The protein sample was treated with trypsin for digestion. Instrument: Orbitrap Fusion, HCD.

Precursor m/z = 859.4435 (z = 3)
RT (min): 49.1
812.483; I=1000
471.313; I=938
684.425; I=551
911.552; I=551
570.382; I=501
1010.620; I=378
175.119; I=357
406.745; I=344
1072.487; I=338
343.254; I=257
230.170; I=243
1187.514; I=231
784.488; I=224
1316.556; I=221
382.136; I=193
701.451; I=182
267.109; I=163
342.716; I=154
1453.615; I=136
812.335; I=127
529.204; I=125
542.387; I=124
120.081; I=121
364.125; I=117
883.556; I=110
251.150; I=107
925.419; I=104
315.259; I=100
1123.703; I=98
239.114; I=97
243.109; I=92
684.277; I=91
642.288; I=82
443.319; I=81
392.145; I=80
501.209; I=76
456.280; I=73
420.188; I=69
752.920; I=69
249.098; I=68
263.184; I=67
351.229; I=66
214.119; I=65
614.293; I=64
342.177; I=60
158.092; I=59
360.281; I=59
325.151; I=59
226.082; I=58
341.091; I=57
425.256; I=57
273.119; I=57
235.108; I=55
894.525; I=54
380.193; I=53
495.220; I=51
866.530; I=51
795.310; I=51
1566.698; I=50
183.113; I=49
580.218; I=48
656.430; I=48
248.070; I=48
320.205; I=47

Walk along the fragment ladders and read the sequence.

The 3+ precursor at m/z 859.4435 corresponds to a neutral mass of 2575.309 Da.

y-ion ladder, read starting at the C-terminus, from H2O plus a proton (19.018):
y1 175.119: +156.101 = R
y? 684.277: +509.158 = a stretch that the mass alone does not identify
y? 812.335: +128.058 = Q
y? 925.419: +113.084 = L/I
y? 1072.487: +147.068 = F
y? 1187.514: +115.027 = D
y? 1316.556: +129.042 = E
y? 1453.615: +137.059 = H
y? 1566.698: +113.083 = L/I
The gap from the last y ion to the whole peptide (MH+) is 1009.62, which corresponds to a stretch that the mass alone does not identify

b series, N-terminal residue first, counted from a proton (1.007):
b1 343.254: +342.247 = L/I with the terminal +229.16
b2 471.313: +128.059 = Q
b3 570.382: +99.069 = V
b4 684.425: +114.043 = N
b5 812.483: +128.058 = Q
b6 911.552: +99.069 = V
b7 1010.620: +99.068 = V
b8 1123.703: +113.083 = L/I

These singly charged ions give only part of the sequence: (tmt)-LQVNQVVLHEDFLQ(509.158 Da)R. Read L as L or I.

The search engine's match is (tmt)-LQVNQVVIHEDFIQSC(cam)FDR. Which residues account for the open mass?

509.158 Da is SC(cam)FD, whose residues add up to 509.158.
Whole peptide: calculated 2575.306 Da, measured 2575.309.

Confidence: 99%
Annotation: 120.081 Imm-F, 158.092 y1-NH3+, 175.119 y1+, 214.119 internal VN, 230.170 intact tag, 239.114 internal HE-CO, 243.109 internal NQ, 248.070 internal SC(cam), 249.098 internal HE-H2O, 251.150 internal IH, 267.109 internal HE, 273.119 y2-NH3+, 315.259 a1+, 342.177 internal QVN, 343.254 b1+, 364.125 internal HED-H2O, 380.193 internal IHE, 382.136 internal HED, 392.145 internal EDF, 420.188 y3-NH3+, 443.319 a2+, 471.313 b2+, 495.220 internal IHED, 529.204 internal HEDF, 542.387 a3+, 570.382 b3+, 580.218 y4-NH3+, 656.430 a4+, 684.277 y5+, 684.425 b4+, 752.920 b11++, 784.488 a5+, 795.310 y6-NH3+, 812.335 y6+, 812.483 b5+, 883.556 a6+, 894.525 b6-NH3+, 911.552 b6+, 925.419 y7+, 1010.620 b7+, 1072.487 y8+, 1123.703 b8+, 1187.514 y9+, 1316.556 y10+, 1453.615 y11+, 1566.698 y12+